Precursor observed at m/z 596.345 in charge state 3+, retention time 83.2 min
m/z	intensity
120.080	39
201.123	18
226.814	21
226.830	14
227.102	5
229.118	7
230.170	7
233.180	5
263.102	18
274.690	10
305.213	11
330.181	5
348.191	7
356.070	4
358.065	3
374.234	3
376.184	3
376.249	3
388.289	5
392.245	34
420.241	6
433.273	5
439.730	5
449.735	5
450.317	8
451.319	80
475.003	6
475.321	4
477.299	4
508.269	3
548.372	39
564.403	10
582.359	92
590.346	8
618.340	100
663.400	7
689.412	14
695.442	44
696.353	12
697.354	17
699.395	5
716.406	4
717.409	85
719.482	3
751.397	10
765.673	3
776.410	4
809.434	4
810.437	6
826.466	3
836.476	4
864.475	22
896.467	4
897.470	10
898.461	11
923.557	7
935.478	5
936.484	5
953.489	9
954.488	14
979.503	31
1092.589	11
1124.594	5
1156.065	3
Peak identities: imm. F = 120.080, EV-CO internal = 201.123, PE internal = 227.102, EV internal = 229.118, FN(deam) internal = 263.102, intact tag = 305.213, EVF internal = 376.184, b1 = 392.245, y1 = 451.319, y2 = 582.359, precursor-H2O(3+) = 590.346, b3 = 618.340, a4 = 689.412, y3 = 695.442, b4-H2O = 699.395, b4 = 717.409, a5 = 836.476, b5 = 864.475, y5 = 923.557, b6 = 979.503, b7 = 1092.589
Candidate peptides:
1) (tmtpro)-SPEVFN(deam)LIMK(tmtpro): very high
Mods: a TMTpro tag on the N-terminus, deamidation on N6 and a TMTpro tag on K10; Calculated mass: 1786.0196 Da; Intensity explained: 67%; Bonds covered: 8 of 9; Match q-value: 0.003

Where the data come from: For digestion, trypsin was used. Analysis was carried out on Orbitrap Fusion Lumos.